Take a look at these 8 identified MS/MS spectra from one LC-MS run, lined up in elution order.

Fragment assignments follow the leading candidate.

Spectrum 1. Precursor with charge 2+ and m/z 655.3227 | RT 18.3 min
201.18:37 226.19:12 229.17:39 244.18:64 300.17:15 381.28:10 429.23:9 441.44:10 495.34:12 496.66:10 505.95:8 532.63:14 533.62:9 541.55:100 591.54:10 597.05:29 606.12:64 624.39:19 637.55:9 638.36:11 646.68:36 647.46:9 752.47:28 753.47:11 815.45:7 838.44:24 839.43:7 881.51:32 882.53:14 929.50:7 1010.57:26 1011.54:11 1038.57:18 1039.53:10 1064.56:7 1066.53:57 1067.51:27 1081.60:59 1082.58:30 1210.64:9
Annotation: 244.18 = y2; 381.28 = y3; 495.34 = y4; 624.39 = y5; 752.47 = y6; 881.51 = y7; 441.44 = y7^2; 1010.57 = y8; 505.95 = y8^2; 1081.60 = y9; 541.55 = y9^2; 1210.64 = y10; 606.12 = y10^2; 229.17 = b2; 300.17 = b3; 429.23 = b4; 815.45 = b7; 929.50 = b8; 1066.53 = b9; 226.19 = y2-H2O; 1064.56 = y9-NH3; 597.05 = y10-H2O^2; 201.18 = a2; 1038.57 = a9; 646.68 = prec-H2O^2; 753.47 = y6 isotope; 882.53 = y7 isotope; 1011.54 = y8 isotope; 1067.51 = b9 isotope; 1082.58 = y9 isotope
Leading candidate: VEAEEKENHPK
Confidence: almost certain, 99%
Modifications: none | Mass error: -0.1 ppm | Order taken from the database: P10-K11

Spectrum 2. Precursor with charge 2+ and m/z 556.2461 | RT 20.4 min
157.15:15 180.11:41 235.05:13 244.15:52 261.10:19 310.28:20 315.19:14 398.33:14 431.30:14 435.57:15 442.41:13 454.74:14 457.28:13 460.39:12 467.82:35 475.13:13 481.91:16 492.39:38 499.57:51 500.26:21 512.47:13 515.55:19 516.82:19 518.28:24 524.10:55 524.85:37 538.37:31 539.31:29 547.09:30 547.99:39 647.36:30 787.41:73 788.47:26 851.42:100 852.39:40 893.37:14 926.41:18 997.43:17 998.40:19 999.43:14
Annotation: 431.30 = y5; 518.28 = y6; 647.36 = y7; 851.42 = y9; 998.40 = y10; 499.57 = y10^2; 261.10 = b2; 157.15 = y1-H2O; 315.19 = y7-H2O^2; 547.09 = prec-H2O^2; 852.39 = y9 isotope; 999.43 = y10 isotope
Leading candidate: IM(ox)GM(ox)ESAAGGR
Confidence: highly likely, 95%
Modifications: oxidation on M2 and oxidation on M4 | Mass error: -1.9 ppm | Order taken from the database: G3-M4, A7-R11

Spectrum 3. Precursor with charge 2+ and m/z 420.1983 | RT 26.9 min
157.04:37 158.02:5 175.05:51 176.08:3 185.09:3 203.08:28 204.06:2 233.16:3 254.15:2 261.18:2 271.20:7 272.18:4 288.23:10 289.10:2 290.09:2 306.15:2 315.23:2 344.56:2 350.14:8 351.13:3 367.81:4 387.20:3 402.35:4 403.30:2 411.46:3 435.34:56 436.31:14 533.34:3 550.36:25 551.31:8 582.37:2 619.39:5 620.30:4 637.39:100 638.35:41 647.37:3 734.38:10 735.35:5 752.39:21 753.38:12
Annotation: 288.23 = y2; 435.34 = y3; 550.36 = y4; 637.39 = y5; 752.39 = y6; 203.08 = b2; 290.09 = b3; 157.04 = y1-H2O; 271.20 = y2-NH3; 533.34 = y4-NH3; 619.39 = y5-H2O; 734.38 = y6-H2O; 185.09 = b2-H2O; 387.20 = b4-H2O; 647.37 = b6-H2O; 175.05 = a2 or y1; 436.31 = y3 isotope; 551.31 = y4 isotope; 638.35 = y5 isotope; 753.38 = y6 isotope
Leading candidate: SDSDFIR
Confidence: almost certain, 99%
Modifications: none | Mass error: -0.1 ppm | Order taken from the database: I6-R7

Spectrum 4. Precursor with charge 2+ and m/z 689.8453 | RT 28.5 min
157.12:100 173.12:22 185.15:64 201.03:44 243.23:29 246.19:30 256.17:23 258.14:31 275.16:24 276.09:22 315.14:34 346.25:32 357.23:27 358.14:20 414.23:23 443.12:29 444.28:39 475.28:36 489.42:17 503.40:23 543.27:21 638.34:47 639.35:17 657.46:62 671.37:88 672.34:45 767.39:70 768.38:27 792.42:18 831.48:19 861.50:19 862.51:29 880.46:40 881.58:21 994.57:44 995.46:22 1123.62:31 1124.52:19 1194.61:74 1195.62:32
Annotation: 275.16 = y2; 346.25 = y3; 475.28 = y4; 638.34 = y5; 767.39 = y6; 880.46 = y7; 994.57 = y8; 1123.62 = y9; 1194.61 = y10; 185.15 = b2; 256.17 = b3; 258.14 = y2-NH3; 862.51 = y7-H2O; 157.12 = a2; 357.23 = a4; 639.35 = y5 isotope; 768.38 = y6 isotope; 881.58 = y7 isotope; 995.46 = y8 isotope; 1124.52 = y9 isotope; 1195.62 = y10 isotope
Leading candidate: AIAENIEYEAQK
Confidence: almost certain, 99%
Modifications: none | Mass error: -1.1 ppm | Order taken from the database: A1-I2, Q11-K12

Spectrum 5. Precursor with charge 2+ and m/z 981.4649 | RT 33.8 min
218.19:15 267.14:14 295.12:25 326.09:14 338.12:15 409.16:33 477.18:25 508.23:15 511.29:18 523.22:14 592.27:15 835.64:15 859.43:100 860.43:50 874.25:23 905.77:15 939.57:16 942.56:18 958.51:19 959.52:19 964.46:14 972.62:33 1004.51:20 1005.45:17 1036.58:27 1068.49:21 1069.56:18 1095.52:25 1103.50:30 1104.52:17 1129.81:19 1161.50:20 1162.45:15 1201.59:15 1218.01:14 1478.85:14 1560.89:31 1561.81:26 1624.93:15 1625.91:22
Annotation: 218.19 = y2; 477.18 = y5; 592.27 = y6; 859.43 = y9; 958.51 = y10; 1095.52 = y11; 835.64 = y16^2; 1004.51 = b8; 1103.50 = b9; 972.62 = prec-H2O^2; 860.43 = y9 isotope; 1104.52 = b9 isotope
Leading candidate: EYFDALQHVPAVDGSDAK
Confidence: highly likely, 90%
Modifications: none | Mass error: -0.7 ppm | Order taken from the database: E1-Y2, F3-Q7, P10-V12, G14-D16, A17-K18

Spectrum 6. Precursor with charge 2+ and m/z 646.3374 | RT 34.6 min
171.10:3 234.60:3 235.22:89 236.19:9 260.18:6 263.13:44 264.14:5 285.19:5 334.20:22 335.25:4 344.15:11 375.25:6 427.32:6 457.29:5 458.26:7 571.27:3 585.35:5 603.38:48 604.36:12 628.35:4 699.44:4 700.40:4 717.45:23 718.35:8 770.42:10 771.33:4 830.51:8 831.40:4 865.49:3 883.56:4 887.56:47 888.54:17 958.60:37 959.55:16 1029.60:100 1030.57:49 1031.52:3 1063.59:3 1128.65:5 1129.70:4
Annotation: 260.18 = y2; 375.25 = y3; 603.38 = y5; 717.45 = y6; 830.51 = y7; 887.56 = y8; 958.60 = y9; 1029.60 = y10; 263.13 = b2; 334.20 = b3; 585.35 = y5-H2O; 699.44 = y6-H2O; 700.40 = y6-NH3; 235.22 = a2; 604.36 = y5 isotope; 718.35 = y6 isotope; 831.40 = y7 isotope; 888.54 = y8 isotope; 959.55 = y9 isotope; 1030.57 = y10 isotope
Leading candidate: YVAAGLNPMDLK
Confidence: almost certain, 99%
Modifications: none | Mass error: -3.1 ppm | Order taken from the database: Y1-V2, P8-M9, L11-K12

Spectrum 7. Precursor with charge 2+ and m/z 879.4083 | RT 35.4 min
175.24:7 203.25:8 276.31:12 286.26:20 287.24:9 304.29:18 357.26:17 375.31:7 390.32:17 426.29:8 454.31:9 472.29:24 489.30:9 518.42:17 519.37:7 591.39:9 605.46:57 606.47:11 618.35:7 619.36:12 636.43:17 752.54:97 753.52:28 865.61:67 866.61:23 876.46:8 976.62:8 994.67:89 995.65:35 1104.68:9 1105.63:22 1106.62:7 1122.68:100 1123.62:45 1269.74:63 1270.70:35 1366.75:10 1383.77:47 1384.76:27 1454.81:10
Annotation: 276.31 = y2; 390.32 = y3; 518.42 = y4; 605.46 = y5; 752.54 = y6; 865.61 = y7; 994.67 = y8; 1122.68 = y9; 1269.74 = y10; 1383.77 = y11; 1454.81 = y12; 203.25 = b2; 304.29 = b3; 375.31 = b4; 489.30 = b5; 636.43 = b6; 976.62 = y8-H2O; 1104.68 = y9-H2O; 1105.63 = y9-NH3; 1366.75 = y11-NH3; 286.26 = b3-H2O; 357.26 = b4-H2O; 472.29 = b5-NH3; 618.35 = b6-H2O; 619.36 = b6-NH3; 876.46 = b8-NH3; 519.37 = y4 isotope; 606.47 = y5 isotope; 753.52 = y6 isotope; 866.61 = y7 isotope; 995.65 = y8 isotope; 1106.62 = y9-NH3 isotope; 1123.62 = y9 isotope; 1270.70 = y10 isotope; 1384.76 = y11 isotope
Leading candidate: SDTANFQEIFSQNTR
Confidence: almost certain, 99%
Modifications: none | Mass error: +0.2 ppm | Order taken from the database: S1-D2, T14-R15

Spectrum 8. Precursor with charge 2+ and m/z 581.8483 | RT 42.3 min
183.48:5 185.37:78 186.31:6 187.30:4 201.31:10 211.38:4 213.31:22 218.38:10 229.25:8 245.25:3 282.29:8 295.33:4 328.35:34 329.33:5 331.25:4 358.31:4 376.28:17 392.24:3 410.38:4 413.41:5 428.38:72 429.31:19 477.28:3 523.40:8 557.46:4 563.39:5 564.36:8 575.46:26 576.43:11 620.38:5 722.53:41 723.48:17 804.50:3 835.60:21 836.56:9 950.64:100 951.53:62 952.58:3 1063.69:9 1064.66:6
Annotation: 218.38 = y2; 331.25 = y3; 428.38 = y4; 575.46 = y5; 722.53 = y6; 835.60 = y7; 950.64 = y8; 1063.69 = y9; 213.31 = b2; 328.35 = b3; 201.31 = y2-NH3; 410.38 = y4-H2O; 557.46 = y5-H2O; 523.40 = y9-H2O^2; 185.37 = a2; 413.41 = a4; 804.50 = a7; 429.31 = y4 isotope; 576.43 = y5 isotope; 723.48 = y6 isotope; 836.56 = y7 isotope; 951.53 = y8 isotope; 1064.66 = y9 isotope
Leading candidate: VIDIFFPIAK
Confidence: almost certain, 99%
Modifications: none | Mass error: +1.9 ppm | Order taken from the database: A9-K10

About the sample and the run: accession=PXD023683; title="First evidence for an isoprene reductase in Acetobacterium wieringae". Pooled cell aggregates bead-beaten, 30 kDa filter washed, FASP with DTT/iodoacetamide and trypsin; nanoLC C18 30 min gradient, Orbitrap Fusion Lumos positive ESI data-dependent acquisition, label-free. Recorded for this sample: organism: enrichment culture (Acetobacterium wieringae and Comamonas sp.); material: cells; medium: H2/bicarbonate minimal medium; treatment: no isoprene; time: 10 days. The protease used was trypsin. Which instrument and fragmentation? Orbitrap Fusion Lumos and HCD. Fragment masses are of low resolution, good to about 0.5 m/z.